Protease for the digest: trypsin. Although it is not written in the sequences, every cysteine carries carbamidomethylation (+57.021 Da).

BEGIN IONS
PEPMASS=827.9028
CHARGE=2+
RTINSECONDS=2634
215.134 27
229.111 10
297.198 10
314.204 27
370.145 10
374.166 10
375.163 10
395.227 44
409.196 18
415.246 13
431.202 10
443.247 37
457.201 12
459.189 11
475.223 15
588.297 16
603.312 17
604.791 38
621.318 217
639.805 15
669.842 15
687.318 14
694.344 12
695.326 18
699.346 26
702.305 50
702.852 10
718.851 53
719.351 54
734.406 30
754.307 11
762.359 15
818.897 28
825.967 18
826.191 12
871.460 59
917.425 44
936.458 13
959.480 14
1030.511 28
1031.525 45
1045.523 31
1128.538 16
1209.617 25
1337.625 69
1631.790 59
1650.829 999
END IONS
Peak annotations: 699.346 is y12++, 719.351 is b6, 818.897 is precursor-H2O++, 871.460 is b8-H2O, 936.458 is y8
Plausible peptides:
  AWNSLFLGNHDQPR, 60%
Observed mass: 1653.791 Da